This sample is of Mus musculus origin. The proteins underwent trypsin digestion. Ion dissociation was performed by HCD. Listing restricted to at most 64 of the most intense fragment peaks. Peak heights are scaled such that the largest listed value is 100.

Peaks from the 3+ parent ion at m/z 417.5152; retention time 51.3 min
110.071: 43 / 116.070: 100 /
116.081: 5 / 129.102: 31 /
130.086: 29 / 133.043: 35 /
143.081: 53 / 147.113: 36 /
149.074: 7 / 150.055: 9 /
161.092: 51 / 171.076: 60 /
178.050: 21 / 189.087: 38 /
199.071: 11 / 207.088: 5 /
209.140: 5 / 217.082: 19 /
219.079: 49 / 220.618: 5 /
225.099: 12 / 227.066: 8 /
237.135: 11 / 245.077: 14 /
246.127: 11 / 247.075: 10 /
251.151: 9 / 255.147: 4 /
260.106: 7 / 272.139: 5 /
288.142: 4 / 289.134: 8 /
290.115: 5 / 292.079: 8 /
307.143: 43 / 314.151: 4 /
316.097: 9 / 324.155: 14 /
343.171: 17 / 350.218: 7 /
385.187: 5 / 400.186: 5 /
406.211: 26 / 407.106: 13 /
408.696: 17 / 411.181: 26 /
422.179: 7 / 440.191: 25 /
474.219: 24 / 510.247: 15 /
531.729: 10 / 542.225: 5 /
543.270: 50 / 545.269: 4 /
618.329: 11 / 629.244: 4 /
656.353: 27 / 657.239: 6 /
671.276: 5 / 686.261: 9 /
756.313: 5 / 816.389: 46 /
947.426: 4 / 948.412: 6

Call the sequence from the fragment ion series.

Precursor neutral mass is 1249.524 Da (m/z 417.5152, charge state 3+).

y series | from C-terminus | start H2O + H+ (19.018):
y1 147.113: +128.095 = K
y2 307.143: +160.030 = C(+57.02)
y3 406.211: +99.068 = V
y4 543.270: +137.059 = H
y5 656.353: +113.083 = L/I
y6 816.389: +160.036 = C(+57.02)
y7 947.426: +131.037 = M
From the final y ion to the full peptide (MH+): 303.11 = residues left unassigned

Reading, N- to C-terminus: (303.11 Da)MC(cam)LHVC(cam)K (unresolved stretches are given as masses). L = Leu or Ile.

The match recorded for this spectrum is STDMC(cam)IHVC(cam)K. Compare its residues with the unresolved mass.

STD weighs 303.107, for the gap of 303.11.
Calculated mass 1249.525 Da; observed 1249.524 Da.

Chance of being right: 0.99
Interpreted peaks:
171.076 → b2-H2O
161.092 → a2
543.270 → y4
219.079 → DM-CO internal
816.389 → y6
307.143 → y2
110.071 → imm. H
189.087 → b2
147.113 → y1
133.043 → imm. C(cam)
129.102 → y1-H2O
130.086 → y1-NH3
656.353 → y5
411.181 → C(cam)IH internal
406.211 → y3
474.219 → y7++
217.082 → TD internal
408.696 → y6++
510.247 → C(cam)IHV internal
407.106 → DMC(cam) internal
199.071 → TD-H2O internal
237.135 → HV internal
531.729 → y8++
247.075 → DM internal
251.151 → IH internal
289.134 → y2-H2O
292.079 → MC(cam) internal
350.218 → IHV internal
260.106 → VC(cam) internal
209.140 → HV-CO internal
272.139 → y4++
542.225 → MC(cam)IH internal
290.115 → y2-NH3
400.186 → y6-NH3++
947.426 → y7